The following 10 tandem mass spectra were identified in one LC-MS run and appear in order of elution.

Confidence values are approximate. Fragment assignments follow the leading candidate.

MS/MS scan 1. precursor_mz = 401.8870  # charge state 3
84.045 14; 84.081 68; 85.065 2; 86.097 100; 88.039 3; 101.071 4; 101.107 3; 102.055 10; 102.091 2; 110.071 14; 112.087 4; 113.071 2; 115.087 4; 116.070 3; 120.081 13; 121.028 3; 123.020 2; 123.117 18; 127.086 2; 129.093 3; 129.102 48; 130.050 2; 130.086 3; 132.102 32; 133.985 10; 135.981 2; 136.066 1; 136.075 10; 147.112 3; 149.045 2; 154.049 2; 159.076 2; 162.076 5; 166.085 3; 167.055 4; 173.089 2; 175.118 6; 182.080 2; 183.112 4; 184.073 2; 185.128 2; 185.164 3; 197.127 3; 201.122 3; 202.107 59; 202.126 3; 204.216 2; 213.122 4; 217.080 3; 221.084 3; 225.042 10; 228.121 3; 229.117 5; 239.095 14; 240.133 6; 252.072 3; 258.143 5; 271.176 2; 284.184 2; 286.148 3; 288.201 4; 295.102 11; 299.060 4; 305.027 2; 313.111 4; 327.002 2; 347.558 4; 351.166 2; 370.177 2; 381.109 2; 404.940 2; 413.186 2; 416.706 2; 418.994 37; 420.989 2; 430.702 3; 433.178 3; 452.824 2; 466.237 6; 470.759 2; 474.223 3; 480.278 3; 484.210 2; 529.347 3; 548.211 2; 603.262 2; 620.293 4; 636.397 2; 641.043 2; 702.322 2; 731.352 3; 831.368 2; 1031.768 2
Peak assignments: 132.10 y1 +L, 258.14 b2 +KE, 173.09 b3 2+ +S, 474.22 b4 +E, 603.26 b5 +E, 731.35 b6 +K, 430.70 b7 2+ +E, 240.13 b2-H2O, 101.11 a1, 84.05 Imm-E-H2O, 84.08 Imm-K-NH3, 86.10 Imm-L/I, 102.06 Imm-E
Putative peptide: KESEEKEVLL [99%]
Monoisotopic mass: 1202.6394 Da; Explained intensity: 37%; Backbone bonds with an ion: 7 of 9; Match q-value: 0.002; Order not fixed by the main ion series: K1-E2, V8-L9

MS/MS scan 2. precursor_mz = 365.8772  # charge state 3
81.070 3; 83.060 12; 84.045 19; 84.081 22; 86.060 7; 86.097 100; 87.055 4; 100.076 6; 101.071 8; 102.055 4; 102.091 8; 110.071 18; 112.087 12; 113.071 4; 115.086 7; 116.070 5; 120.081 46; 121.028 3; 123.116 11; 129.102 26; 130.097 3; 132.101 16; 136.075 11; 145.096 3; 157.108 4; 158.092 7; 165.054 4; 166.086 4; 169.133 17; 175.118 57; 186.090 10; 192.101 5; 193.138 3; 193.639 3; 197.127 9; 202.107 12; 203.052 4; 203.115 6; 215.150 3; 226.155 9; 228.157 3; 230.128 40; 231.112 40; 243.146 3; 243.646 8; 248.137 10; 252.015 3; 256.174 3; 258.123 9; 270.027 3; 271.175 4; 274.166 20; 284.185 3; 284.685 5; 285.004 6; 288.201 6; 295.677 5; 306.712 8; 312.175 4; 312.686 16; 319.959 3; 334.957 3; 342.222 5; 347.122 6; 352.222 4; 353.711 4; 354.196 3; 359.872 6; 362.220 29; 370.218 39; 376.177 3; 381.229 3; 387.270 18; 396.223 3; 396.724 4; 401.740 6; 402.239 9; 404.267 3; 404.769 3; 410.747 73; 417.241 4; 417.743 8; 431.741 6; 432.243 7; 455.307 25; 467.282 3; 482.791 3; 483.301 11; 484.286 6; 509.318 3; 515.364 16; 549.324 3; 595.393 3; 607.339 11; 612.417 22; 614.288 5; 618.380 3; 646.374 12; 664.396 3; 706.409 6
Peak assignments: 175.12 y1 +R, 312.18 y2 +H, 312.69 y5 2+ +GRV, 362.22 y6 2+ +V, 410.75 y7 2+ +P, 274.17 y7 3+, 484.29 y8 2+ +F, 157.11 y1-H2O, 158.09 y1-NH3, 607.34 y5-NH3, 706.41 y6-NH3, 353.71 y6-NH3 2+, 258.12 b2-H2O, 101.07 a1, 248.14 a2, 359.87 p-H2O 3+, 509.32 internal PVGRV, 646.37 internal PVGRVH, 84.05 Imm-Q-NH3, 110.07 Imm-H, 112.09 Imm-R-NH3, 120.08 Imm-F
Putative peptide: QFPVGRVHR [99%]
Monoisotopic mass: 1094.6097 Da; Explained intensity: 35%; Backbone bonds with an ion: 6 of 8; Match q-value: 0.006; Order not fixed by the main ion series: G5-V7

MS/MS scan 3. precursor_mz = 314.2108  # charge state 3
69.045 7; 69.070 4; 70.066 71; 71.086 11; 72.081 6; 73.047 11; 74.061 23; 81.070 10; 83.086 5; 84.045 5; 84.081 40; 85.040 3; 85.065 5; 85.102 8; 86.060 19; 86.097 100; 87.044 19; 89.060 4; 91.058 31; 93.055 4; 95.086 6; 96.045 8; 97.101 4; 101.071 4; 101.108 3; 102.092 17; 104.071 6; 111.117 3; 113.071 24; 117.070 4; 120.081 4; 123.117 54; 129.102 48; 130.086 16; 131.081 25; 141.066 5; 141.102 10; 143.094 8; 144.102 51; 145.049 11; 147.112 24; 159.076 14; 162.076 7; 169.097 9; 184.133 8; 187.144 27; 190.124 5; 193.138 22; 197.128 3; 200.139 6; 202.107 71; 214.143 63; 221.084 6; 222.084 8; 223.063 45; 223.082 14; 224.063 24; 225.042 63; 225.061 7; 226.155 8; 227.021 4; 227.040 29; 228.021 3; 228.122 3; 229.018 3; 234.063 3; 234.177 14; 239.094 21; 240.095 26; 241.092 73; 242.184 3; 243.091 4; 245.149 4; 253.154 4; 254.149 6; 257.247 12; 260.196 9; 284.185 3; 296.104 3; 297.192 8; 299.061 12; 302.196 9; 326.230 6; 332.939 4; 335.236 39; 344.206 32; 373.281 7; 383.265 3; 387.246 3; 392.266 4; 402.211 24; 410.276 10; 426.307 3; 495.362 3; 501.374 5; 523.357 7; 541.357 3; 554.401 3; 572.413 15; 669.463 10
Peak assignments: 147.11 y1 +K, 74.06 y1 2+, 260.20 y2 +L, 373.28 y3 +L, 187.14 y3 2+, 501.37 y4 +K, 572.41 y5 +A, 669.46 y6 +P, 335.24 y6 2+, 159.08 b2 +GT, 129.10 y1-H2O, 130.09 y1-NH3, 242.18 y2-H2O, 383.27 y7-NH3 2+, 141.07 b2-H2O, 254.15 b3-H2O, 131.08 a2, 297.19 internal PAK, 410.28 internal LPAK, 426.31 internal AKLL, 523.36 internal PAKLL, 70.07 Imm-P, 84.08 Imm-K-NH3, 86.10 Imm-L/I, 101.11 Imm-K
Putative peptide: GTLPAKLLK [99%]
Monoisotopic mass: 939.6117 Da; Explained intensity: 33%; Backbone bonds with an ion: 7 of 8; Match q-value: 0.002; Order not fixed by the main ion series: G1-T2

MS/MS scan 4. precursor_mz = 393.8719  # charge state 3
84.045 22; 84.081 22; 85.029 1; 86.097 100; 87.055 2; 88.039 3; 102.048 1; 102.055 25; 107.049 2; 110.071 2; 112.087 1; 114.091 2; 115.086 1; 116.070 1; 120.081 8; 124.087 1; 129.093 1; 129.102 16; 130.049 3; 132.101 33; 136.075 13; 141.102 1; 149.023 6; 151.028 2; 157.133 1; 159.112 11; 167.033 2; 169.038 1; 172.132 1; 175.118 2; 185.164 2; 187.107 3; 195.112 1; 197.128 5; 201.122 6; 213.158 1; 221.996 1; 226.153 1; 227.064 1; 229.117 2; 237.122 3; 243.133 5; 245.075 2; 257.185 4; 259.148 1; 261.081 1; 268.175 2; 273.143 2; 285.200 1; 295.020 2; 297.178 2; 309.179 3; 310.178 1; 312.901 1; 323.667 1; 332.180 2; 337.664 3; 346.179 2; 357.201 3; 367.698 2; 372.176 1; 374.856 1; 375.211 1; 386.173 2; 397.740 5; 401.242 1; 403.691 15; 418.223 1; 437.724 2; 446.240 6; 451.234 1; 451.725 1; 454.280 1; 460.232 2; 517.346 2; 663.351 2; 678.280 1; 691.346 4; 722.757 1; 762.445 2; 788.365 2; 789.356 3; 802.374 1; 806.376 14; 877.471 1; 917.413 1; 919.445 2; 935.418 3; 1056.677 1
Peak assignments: 132.10 y1 +L, 285.20 b2 +KR, 691.35 b5 +YNE, 346.18 b5 2+, 806.38 b6 +D, 403.69 b6 2+, 919.45 b7 +L, 460.23 b7 2+, 114.09 y1-H2O, 243.13 y2-H2O, 268.18 b2-NH3, 273.14 b4-NH3 2+, 337.66 b5-NH3 2+, 788.37 b6-H2O, 789.36 b6-NH3, 451.23 b7-H2O 2+, 451.73 b7-NH3 2+, 663.35 a5, 201.12 internal DL-CO, 227.06 internal ED-H2O, 229.12 internal DL, 245.08 internal ED, 84.05 Imm-E-H2O, 84.08 Imm-K-NH3, 86.10 Imm-L/I, 87.06 Imm-N, 88.04 Imm-D, 102.06 Imm-E, 112.09 Imm-R-NH3, 136.08 Imm-Y
Putative peptide: KRYNEDLEL [99%]
Monoisotopic mass: 1178.5932 Da; Explained intensity: 67%; Backbone bonds with an ion: 5 of 8; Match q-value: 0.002; Order not fixed by the main ion series: K1-R2, Y3-E5

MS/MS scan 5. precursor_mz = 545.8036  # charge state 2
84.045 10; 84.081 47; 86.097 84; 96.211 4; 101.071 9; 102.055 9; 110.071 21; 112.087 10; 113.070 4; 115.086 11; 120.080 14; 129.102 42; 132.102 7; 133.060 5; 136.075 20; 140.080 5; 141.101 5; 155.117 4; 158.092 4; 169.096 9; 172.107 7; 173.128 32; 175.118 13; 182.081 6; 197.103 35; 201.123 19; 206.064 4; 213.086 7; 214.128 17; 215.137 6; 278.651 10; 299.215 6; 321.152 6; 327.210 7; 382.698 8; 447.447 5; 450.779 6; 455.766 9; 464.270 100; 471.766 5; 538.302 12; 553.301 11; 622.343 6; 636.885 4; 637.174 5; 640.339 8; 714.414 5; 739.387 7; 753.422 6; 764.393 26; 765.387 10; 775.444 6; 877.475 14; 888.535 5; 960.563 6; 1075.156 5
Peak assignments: 182.08 y1 +Y, 538.30 y4 +SLR, 764.39 y6 +PE, 382.70 y6 2+, 877.48 y7 +L, 214.13 b2 +GR, 327.21 b3 +L, 553.30 b5 +PE, 640.34 b6 +S, 753.42 b7 +L, 321.15 y2-NH3, 197.10 b2-NH3, 299.22 a3, 84.05 Imm-E-H2O, 86.10 Imm-L/I, 102.06 Imm-E, 112.09 Imm-R-NH3, 136.08 Imm-Y
Putative peptide: GRLPESLRY [99%]
Monoisotopic mass: 1089.5931 Da; Explained intensity: 38%; Backbone bonds with an ion: 6 of 8; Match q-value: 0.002; Order not fixed by the main ion series: G1-R2, P4-E5

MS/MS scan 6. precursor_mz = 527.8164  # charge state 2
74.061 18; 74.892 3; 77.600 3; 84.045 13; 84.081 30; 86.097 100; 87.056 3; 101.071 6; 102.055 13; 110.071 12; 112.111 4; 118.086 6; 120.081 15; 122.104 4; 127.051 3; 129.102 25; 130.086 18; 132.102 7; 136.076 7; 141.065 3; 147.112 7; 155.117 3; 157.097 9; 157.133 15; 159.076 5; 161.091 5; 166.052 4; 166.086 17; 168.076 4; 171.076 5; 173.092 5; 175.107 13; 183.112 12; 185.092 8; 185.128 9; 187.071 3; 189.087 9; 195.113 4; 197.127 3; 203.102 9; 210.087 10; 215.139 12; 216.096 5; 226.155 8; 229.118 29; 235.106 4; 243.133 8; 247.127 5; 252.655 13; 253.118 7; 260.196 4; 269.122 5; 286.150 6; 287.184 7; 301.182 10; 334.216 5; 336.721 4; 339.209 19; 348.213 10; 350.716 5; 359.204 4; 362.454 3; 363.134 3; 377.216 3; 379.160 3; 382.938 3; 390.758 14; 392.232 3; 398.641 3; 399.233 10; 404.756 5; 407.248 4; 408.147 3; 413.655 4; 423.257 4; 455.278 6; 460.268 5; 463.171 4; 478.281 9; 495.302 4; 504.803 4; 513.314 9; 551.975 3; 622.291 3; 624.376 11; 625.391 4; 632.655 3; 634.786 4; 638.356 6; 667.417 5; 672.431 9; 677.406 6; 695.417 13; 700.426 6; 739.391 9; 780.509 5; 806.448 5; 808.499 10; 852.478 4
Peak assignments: 118.09 y1 +V, 247.13 y2 +E, 286.15 b2 +ER, 399.23 b3 +I, 624.38 b5 +PK, 695.42 b6 +A, 348.21 b6 2+, 808.50 b7 +L, 404.76 b7 2+, 229.12 y2-H2O, 269.12 b2-NH3, 478.28 b4-H2O, 677.41 b6-H2O, 339.21 b6-H2O 2+, 460.27 b8-H2O 2+, 102.06 a1, 667.42 a6, 780.51 a7, 84.05 Imm-E-H2O, 84.08 Imm-K-NH3, 86.10 Imm-L/I
Putative peptide: ERIPKALEV [98%]
Monoisotopic mass: 1053.6182 Da; Explained intensity: 38%; Backbone bonds with an ion: 6 of 8; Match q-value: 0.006; Order not fixed by the main ion series: E1-R2, P4-K5

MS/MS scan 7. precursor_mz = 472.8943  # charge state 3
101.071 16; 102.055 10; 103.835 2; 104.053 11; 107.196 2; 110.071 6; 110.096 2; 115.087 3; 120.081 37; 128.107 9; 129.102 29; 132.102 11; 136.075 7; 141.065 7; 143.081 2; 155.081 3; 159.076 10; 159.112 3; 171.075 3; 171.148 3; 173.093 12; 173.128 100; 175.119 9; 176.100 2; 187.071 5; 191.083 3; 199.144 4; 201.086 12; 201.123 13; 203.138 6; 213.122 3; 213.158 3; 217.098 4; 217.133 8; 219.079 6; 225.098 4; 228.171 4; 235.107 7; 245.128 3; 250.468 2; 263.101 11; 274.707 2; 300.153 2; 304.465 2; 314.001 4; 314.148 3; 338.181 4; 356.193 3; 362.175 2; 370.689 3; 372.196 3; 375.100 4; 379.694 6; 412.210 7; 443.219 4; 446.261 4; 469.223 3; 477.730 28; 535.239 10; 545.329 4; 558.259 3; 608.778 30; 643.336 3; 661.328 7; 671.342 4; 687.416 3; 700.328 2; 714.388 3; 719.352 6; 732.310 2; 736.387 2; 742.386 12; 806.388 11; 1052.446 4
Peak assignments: 175.12 y1 +R, 338.18 y2 +Y, 736.39 y6, 412.21 y7 2+ +S, 477.73 y8 2+ +M, 535.24 y9 2+ +D, 608.78 y10 2+ +F, 201.12 b2 +TV, 719.35 y6-NH3, 806.39 y7-NH3, 469.22 y8-NH3 2+, 1052.45 y9-NH3, 173.13 a2, 191.08 internal MS-CO, 219.08 internal MS, 235.11 internal FD-CO, 263.10 internal FD, 101.07 Imm-Q, 104.05 Imm-M, 120.08 Imm-F, 136.08 Imm-Y
Putative peptide: TVFDMSGQGRYR [99%]
Monoisotopic mass: 1415.6616 Da; Explained intensity: 55%; Backbone bonds with an ion: 7 of 11; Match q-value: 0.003; Order not fixed by the main ion series: T1-V2, G7-R10

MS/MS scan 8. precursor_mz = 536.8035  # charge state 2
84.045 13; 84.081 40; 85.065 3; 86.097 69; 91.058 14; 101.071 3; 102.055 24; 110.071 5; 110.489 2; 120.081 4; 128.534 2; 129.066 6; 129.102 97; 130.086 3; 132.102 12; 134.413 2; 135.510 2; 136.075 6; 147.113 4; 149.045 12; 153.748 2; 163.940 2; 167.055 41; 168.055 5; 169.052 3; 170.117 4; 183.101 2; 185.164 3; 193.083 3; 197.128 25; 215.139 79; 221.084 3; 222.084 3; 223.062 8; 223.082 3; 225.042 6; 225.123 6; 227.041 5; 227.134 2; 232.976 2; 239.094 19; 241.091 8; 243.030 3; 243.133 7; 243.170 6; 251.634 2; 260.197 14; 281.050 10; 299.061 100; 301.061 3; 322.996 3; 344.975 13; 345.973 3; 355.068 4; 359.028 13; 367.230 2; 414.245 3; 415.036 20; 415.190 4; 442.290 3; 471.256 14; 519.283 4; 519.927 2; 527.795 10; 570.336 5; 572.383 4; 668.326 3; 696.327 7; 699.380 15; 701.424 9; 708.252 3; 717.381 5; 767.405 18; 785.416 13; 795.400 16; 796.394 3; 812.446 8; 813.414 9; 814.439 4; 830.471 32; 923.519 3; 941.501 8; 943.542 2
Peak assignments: 132.10 y1 +L, 260.20 y2 +K, 572.38 y5 +RGV, 701.42 y6 +E, 830.47 y7 +E, 943.54 y8 +I, 243.13 b2 +EI, 813.41 b7, 941.50 b8 +K, 471.26 b8 2+, 243.17 y2-NH3, 225.12 b2-H2O, 696.33 b6-H2O, 795.40 b7-H2O, 796.39 b7-NH3, 102.06 a1, 215.14 a2, 785.42 a7, 527.80 p-H2O 2+, 415.19 internal EER, 84.05 Imm-E-H2O, 84.08 Imm-K-NH3, 86.10 Imm-L/I
Putative peptide: EIEERGVKL [99%]
Monoisotopic mass: 1071.5924 Da; Explained intensity: 41%; Backbone bonds with an ion: 6 of 8; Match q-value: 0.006; Order not fixed by the main ion series: R5-V7

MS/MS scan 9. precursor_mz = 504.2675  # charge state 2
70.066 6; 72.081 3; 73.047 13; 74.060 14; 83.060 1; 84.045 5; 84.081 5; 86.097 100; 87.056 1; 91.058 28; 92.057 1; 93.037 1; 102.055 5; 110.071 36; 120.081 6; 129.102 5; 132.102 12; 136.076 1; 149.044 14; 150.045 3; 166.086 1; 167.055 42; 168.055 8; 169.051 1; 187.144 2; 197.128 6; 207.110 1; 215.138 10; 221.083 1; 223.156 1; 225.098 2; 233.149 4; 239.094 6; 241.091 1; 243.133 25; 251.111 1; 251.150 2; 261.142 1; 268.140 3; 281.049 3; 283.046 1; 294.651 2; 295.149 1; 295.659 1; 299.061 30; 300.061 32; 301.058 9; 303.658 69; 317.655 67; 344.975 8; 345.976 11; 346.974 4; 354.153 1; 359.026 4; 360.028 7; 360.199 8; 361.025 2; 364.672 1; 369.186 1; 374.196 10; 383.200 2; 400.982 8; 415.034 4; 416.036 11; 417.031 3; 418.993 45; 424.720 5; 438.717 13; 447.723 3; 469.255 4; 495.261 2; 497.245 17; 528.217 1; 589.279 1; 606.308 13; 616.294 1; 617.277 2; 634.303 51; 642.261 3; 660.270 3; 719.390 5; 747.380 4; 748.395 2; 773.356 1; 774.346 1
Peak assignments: 132.10 y1 +L, 261.14 y2 +E, 268.14 b2 +(pyro)-QR, 369.19 b3 +T, 497.25 b5 +GA, 634.30 b6 +H, 317.66 b6 2+, 747.38 b7 +L, 374.20 b7 2+, 438.72 b8 2+ +E, 243.13 y2-H2O, 251.11 b2-NH3, 616.29 b6-H2O, 617.28 b6-NH3, 84.05 a1, 606.31 a6, 719.39 a7, 495.26 p-H2O 2+, 223.16 internal HL-CO, 251.15 internal HL, 74.06 Imm-T, 86.10 Imm-L/I, 102.06 Imm-E, 110.07 Imm-H
Putative peptide: (pyro)-QRTGAHLEL [99%]
Monoisotopic mass: 1006.5196 Da; Explained intensity: 46%; Backbone bonds with an ion: 6 of 8; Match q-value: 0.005; Order not fixed by the main ion series: Q1-R2, G4-A5

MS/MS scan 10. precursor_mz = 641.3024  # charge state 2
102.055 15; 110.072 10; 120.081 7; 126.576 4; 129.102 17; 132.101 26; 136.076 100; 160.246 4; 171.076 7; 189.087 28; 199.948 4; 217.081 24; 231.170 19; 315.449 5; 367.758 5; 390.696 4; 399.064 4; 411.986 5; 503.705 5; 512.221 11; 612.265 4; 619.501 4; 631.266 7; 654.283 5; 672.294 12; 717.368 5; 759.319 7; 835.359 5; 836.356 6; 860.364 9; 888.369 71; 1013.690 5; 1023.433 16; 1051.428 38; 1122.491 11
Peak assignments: 132.10 y1 +L, 231.17 y2 +V, 217.08 b2 +SE, 631.27 b5 +EER, 759.32 b6 +Q, 888.37 b7 +E, 1051.43 b8 +Y, 189.09 a2, 1023.43 a8, 102.06 Imm-E, 136.08 Imm-Y
Putative peptide: SEEERQEYVL [99%]
Monoisotopic mass: 1280.5885 Da; Explained intensity: 69%; Backbone bonds with an ion: 6 of 9; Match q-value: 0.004; Order not fixed by the main ion series: S1-E2, E3-R5

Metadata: Sample source (organism): Homo sapiens. Recorded for this sample: material: kidney tumour tissue; clinical group: renal cell carcinoma; extract: HLA class I immunopeptides (W6/32 immunoprecipitation); fraction: 2. Proteolytic digestion was not part of the sample preparation. Instrument used: Q Exactive HF.